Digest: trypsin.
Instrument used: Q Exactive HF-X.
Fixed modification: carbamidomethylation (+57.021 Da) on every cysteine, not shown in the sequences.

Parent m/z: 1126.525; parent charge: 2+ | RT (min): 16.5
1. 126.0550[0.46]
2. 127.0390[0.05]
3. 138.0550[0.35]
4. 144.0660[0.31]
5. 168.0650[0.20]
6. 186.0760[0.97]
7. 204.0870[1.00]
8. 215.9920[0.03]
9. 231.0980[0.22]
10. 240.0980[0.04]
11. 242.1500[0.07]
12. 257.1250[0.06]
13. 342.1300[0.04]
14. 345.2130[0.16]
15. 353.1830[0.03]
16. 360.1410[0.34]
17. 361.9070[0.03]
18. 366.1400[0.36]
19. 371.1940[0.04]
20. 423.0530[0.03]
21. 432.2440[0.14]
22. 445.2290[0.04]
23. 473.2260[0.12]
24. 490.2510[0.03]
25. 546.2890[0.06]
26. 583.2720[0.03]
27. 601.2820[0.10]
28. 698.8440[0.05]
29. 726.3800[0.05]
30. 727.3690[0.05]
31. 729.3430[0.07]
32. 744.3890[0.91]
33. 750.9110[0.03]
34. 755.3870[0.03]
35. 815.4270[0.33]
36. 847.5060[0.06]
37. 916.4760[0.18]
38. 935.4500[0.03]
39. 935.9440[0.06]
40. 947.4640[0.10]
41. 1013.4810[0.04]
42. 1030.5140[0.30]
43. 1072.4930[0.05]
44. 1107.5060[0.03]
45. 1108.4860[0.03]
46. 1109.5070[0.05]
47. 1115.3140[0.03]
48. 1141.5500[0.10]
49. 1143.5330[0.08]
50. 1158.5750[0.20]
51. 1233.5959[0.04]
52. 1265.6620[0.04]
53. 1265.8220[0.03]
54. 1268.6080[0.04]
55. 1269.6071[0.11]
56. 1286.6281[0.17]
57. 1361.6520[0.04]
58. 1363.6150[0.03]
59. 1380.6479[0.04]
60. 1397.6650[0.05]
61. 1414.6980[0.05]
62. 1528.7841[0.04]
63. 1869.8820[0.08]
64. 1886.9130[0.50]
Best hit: TEELQQQNTAPTNSPTK plus O-linked sugar of composition HexNAc1Hex1 (+365.132 Da), site not determined
Est. probability: 90%
Ions assigned:
HexNAc oxonium	204.09
HexNAc-H2O oxonium	186.08
y7	744.39
Y0	1886.91
HexHexNAc oxonium	366.14
HexNAc fragment oxonium	138.06
b3	360.14
y8	815.43
HexNAc fragment oxonium	144.07
y10	1030.51
b2	231.10
y11	1158.58
HexNAc-2H2O oxonium	168.07
y9	916.48
y12	1286.63
y3	345.21
y4	432.24
b4	473.23
y12-17	1269.61
b5	601.28
y11-17	1141.55
b10	1143.53
int(LQ)	242.15
b6	729.34
y5	546.29
int(QQ)	257.13
b9	1072.49
y7-17	727.37
y13	1414.70
y7-18	726.38
y13-18^2	698.84
y13-17	1397.67
b3-18	342.13
y10-17	1013.48
a4	445.23
int(ELQ)	371.19
b5-18	583.27
y14-18^2	755.39
int(ELQ-18)	353.18